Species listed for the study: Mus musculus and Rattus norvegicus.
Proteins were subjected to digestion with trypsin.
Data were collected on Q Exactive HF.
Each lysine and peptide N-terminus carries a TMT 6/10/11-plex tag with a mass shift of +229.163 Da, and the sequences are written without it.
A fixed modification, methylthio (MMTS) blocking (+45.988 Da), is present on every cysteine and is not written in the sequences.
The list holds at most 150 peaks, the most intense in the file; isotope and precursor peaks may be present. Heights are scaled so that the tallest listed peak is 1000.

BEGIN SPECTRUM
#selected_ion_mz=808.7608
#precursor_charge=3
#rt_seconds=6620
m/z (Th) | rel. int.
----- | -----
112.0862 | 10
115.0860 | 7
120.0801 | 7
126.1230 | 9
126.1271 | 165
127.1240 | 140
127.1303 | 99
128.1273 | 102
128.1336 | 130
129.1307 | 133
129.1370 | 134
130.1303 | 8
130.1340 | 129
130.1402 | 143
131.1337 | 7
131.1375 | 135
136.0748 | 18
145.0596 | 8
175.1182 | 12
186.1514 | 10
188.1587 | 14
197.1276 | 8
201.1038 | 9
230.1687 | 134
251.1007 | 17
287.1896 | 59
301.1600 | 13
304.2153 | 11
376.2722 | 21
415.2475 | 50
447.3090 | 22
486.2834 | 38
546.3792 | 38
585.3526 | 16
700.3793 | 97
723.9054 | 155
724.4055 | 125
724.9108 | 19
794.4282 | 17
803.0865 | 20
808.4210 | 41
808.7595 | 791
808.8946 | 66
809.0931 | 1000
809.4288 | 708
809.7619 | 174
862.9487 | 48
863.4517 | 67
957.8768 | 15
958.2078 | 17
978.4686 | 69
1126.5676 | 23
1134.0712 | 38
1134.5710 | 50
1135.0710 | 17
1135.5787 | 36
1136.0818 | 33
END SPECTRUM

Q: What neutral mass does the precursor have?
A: Subtract 1.00728 from the m/z and multiply the result by 3: 2423.261 Da.

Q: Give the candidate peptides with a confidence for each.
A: GQAVDYDGSRTQEEIVAK
Chance of being right: 0.99

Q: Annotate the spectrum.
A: precursor+++ 13C 809.0931, precursor+++ 808.7595, precursor+++ 13C2 809.4288, precursor+++ 13C3 809.7619, reporter ion 126.1271, y11++ 723.9054, reporter ion 130.1402, reporter ion 127.1240, reporter ion 131.1375, cleaved tag 230.1687, reporter ion 129.1370, reporter ion 129.1307, reporter ion 128.1336, reporter ion 130.1340, y11++ 13C 724.4055, reporter ion 128.1273, reporter ion 127.1303, b5 700.3793, b7 978.4686, y13++ 13C 863.4517, b1 287.1896, b2 415.2475, y13++ 862.9487, y3 546.3792, b3 486.2834, y2 447.3090, y1 376.2722, precursor-NH3+++ 803.0865, y11++ 13C2 724.9108, Imm-Y 136.0748, b4 585.3526, GSR internal 301.1600, Imm-R-NH3 112.0862, reporter ion 126.1230, reporter ion 130.1303, GS internal 145.0596, reporter ion 131.1337

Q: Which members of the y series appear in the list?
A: y1, y2, y3, y11 and y13.

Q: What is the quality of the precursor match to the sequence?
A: Calculated m/z: 808.7639; error: -3.8 ppm.

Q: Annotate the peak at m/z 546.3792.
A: Ion: y3. m/z: 546.3792. Corresponds to the last 3 residues (VAK), charge 1+.

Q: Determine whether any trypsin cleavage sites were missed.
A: 1 skipped, after R10.